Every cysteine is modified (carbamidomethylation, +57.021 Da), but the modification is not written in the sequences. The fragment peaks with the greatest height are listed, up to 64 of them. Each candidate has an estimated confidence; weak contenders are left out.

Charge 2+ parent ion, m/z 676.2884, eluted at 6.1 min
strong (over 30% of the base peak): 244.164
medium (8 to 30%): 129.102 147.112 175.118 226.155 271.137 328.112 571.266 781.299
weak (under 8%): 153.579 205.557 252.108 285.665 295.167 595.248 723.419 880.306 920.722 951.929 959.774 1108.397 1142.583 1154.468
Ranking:
  VENHDADPDDPK	90%
Molecular formula: C55H82N16O24
Calculated monoisotopic mass: 1350.5688 Da
Matched intensity: 70%
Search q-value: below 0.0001
From protein: Rhamnogalacturonan lyase domain-containing protein (NITMOv2_3655, A0A0K2GHF5)
Position in protein: 129-140
Observed mass: 1350.562 Da
Stretches of unproven order: V1-D5, A6-D7, P8-D10
Marked peaks: y1-H2O = 129.10, y1 = 147.11, y2-H2O = 226.16, y2 = 244.16, NH internal = 252.11, DPD internal = 328.11, y5 = 571.27, b5 = 595.25, b7 = 781.30, b10 = 1108.40

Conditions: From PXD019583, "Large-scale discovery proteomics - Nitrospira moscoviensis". Taxon: Nitrospira moscoviensis. Experimental condition: run type: fraction series; strain: M-1; genome: NZ_CP011801.1; material: cells; medium: NOB mineral salts medium with nitrite; setting: membrane bioreactor, steady state; extract: soluble protein fraction, high pH reversed-phase fractionated; fraction: high pH fraction 8. Digestion: trypsin. Instrument | Q Exactive.